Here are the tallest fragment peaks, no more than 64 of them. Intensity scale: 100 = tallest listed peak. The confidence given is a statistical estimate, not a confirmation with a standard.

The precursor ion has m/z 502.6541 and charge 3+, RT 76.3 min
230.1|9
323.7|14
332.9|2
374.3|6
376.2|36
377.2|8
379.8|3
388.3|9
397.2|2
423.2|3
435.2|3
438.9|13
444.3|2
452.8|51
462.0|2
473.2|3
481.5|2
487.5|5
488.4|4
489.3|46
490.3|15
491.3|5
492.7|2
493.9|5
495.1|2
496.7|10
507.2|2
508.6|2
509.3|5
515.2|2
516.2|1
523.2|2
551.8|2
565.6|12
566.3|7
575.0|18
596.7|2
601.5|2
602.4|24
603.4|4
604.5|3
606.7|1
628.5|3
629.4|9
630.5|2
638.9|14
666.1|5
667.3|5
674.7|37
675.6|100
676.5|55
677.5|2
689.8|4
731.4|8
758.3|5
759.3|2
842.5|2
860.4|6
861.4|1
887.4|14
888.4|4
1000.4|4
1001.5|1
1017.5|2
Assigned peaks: {"y1+ +K(+229.16)": 376.2, "y2+ +I": 489.3, "y3+ +I": 602.4, "y4+ +E": 731.4, "y5+ +Q(+0.98)": 860.4, "b3++ +(+229.16)-FIR": 323.7, "b4++ +Q(+0.98)": 388.3, "b5++ +E": 452.8, "b6+ +I": 1017.5, "b3-H2O+": 628.5, "b3-NH3+": 629.4, "b5-NH3+": 887.4, "y7++ or b7++": 565.6, "p-H2O+++": 496.7, "y3+ M+1": 603.4, "b3-NH3+ M+1": 630.5, "y5+ M+1": 861.4, "b5-NH3+ M+1": 888.4}
Best hit: (+229.16)-FIRQ(+0.98)EIIK(+229.16)
Conf.: confident, 99%
Mods: a TMT 6/10/11-plex tag on the N-terminus, deamidation on Q4 and a TMT 6/10/11-plex tag on K8 | Elemental formula: C65[13C]8H122N14[15N]2O17 | Monoisotopic mass: 1504.9383 Da | Error: +1.4 ppm | Bond coverage: 5 of 7 | Source protein: Collagen alpha-1(XVI) chain (COL16A1, Q07092) | Location: 1442-1449 | Species: Homo sapiens | Order not shown by the fragments: F1-R3

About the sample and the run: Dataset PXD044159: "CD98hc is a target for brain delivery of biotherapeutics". Organism(s): Homo sapiens. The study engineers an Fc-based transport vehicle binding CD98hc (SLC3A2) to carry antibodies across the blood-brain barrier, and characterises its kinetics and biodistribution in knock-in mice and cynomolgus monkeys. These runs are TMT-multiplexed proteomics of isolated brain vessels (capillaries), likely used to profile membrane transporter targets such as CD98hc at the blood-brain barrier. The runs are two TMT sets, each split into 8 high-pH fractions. Digested with trypsin. Fragmentation was carried out by CID, with Orbitrap Fusion as the instrument. Fragment m/z values are accurate only to about 0.5.